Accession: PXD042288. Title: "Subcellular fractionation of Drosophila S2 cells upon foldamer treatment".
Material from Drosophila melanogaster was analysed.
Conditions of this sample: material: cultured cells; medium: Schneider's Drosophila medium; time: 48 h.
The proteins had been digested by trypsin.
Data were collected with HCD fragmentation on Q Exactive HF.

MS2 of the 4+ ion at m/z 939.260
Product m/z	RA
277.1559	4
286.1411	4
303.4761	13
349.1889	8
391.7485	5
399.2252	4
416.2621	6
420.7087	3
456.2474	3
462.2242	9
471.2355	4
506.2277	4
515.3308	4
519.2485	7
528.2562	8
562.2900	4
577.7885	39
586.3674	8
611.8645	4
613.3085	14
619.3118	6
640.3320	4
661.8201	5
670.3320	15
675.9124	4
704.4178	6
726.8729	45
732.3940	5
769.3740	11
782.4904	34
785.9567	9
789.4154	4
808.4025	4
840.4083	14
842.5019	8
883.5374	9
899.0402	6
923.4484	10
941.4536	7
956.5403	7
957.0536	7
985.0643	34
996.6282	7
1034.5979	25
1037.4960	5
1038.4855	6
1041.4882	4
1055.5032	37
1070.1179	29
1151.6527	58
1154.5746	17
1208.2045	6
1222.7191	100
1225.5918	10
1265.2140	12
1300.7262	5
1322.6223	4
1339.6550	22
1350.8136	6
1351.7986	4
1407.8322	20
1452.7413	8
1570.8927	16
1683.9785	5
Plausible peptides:
  PIVDSQEATNVANIYAVGDIIYGKPELTPVAVLAGR (uncertain)
  IPVDSQEATNVANIYAVGDIIYGKPELTPVAVLAGR (outside chance)
Two adjacent residues could be the other way round.
Neutral mass: 3753.011 Da
Assigned peaks (first sequence): 277.1559 -> IY internal | 286.1411 -> GDI internal | 349.1889 -> YGK internal | 391.7485 -> y8++ | 399.2252 -> GDII internal | 416.2621 -> y4 | 515.3308 -> y5 | 586.3674 -> y6 | 611.8645 -> y12++ | 640.3320 -> b6 | 675.9124 -> y13++ | 704.4178 -> y14++ | 769.3740 -> b7 | 782.4904 -> y8 | 785.9567 -> y15++ | 840.4083 -> b8 | 842.5019 -> y16++ | 883.5374 -> y9 | 899.0402 -> y17++ | 923.4484 -> b9-H2O | 941.4536 -> b9 | 956.5403 -> y18++ | 985.0643 -> y19++ | 996.6282 -> y10 | 1034.5979 -> y20++ | 1037.4960 -> b10-H2O | 1038.4855 -> b10-NH3 | 1055.5032 -> b10 | 1070.1179 -> y21++ | 1151.6527 -> y22++ | 1154.5746 -> b11 | 1208.2045 -> y23++ | 1222.7191 -> y12 | 1225.5918 -> b12 | 1265.2140 -> y24++ | 1300.7262 -> y25++ | 1322.6223 -> b13-NH3 | 1339.6550 -> b13 | 1350.8136 -> y13 | 1407.8322 -> y14 | 1452.7413 -> b14 | 1570.8927 -> y15 | 1683.9785 -> y16